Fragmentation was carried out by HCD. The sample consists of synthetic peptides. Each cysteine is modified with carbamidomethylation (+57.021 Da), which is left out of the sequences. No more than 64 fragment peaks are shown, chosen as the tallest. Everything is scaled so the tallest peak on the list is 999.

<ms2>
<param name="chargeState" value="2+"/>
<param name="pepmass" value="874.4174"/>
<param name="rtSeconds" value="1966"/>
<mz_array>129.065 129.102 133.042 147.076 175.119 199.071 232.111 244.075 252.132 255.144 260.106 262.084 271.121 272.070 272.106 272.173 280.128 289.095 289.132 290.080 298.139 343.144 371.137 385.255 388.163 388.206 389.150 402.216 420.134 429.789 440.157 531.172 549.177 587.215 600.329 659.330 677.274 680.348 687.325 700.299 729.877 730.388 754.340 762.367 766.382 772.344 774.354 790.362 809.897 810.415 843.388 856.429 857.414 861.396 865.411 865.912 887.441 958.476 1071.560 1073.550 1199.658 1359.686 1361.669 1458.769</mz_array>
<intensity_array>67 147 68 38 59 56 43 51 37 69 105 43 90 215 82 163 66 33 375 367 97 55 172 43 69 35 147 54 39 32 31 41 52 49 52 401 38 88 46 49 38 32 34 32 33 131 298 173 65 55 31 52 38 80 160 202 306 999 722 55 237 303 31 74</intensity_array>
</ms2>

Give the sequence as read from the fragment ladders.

The precursor ion at m/z 874.4174 carries charge 2+, so its neutral mass is 1746.820 Da.

Reading from the C-terminal end, the y series starts at water plus a proton (19.018):
y1 175.119: +156.101 = R
y2 272.173: +97.054 = P
y3 385.255: +113.082 = L/I
y5 659.330: +274.075 = a gap (could be C(+57.02) + N, in either order)
y6 774.354: +115.024 = D
y7 887.441: +113.087 = L/I
y8 958.476: +71.035 = A
y9 1071.560: +113.084 = L/I
y10 1199.658: +128.098 = K
y11 1359.686: +160.028 = C(+57.02)
From the final y ion to the full peptide (MH+): 388.14 = residues left unassigned

Here is the b series, read from the N-terminus and starting from a proton (1.007):
b2 290.080: +289.073 = a gap (could be C(+57.02) + E, in either order)
b3 389.150: +99.070 = V
b4 549.177: +160.027 = C(+57.02)
b5 677.274: +128.097 = K
b6 790.362: +113.088 = L/I
b7 861.396: +71.034 = A

Together the steps give [gap 289.073]VCKLALD[gap 274.075]LPR, with each open stretch written as its mass. Each L may be isoleucine.

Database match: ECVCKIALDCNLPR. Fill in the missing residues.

Gap 289.073 -> EC[Carbamidomethyl] (289.073)
Gap 274.075 -> C[Carbamidomethyl]N (274.074)
The peptide's calculated mass is 1746.822 Da.

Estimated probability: 99%
Ions assigned: 175.119 -> y1, 272.173 -> y2, 385.255 -> y3, 659.330 -> y5, 774.354 -> y6, 887.441 -> y7, 958.476 -> y8, 1071.560 -> y9, 1199.658 -> y10, 600.329 -> y10++, 1359.686 -> y11, 680.348 -> y11++, 729.877 -> y12++, 809.897 -> y13++, 290.080 -> b2, 389.150 -> b3, 549.177 -> b4, 677.274 -> b5, 790.362 -> b6, 861.396 -> b7, 255.144 -> y2-NH3, 272.070 -> b2-H2O, 371.137 -> b3-H2O, 531.172 -> b4-H2O, 772.344 -> b6-H2O, 843.388 -> b7-H2O, 262.084 -> a2, 762.367 -> a6, 865.411 -> prec-H2O++, 865.912 -> prec-NH3++, 232.111 -> internal-CV-CO, 260.106 -> internal-CV, 289.132 -> internal-CK, 388.163 -> internal-CNL, 402.216 -> internal-CKI, 420.134 -> internal-CVC, 133.042 -> immonium C(cam)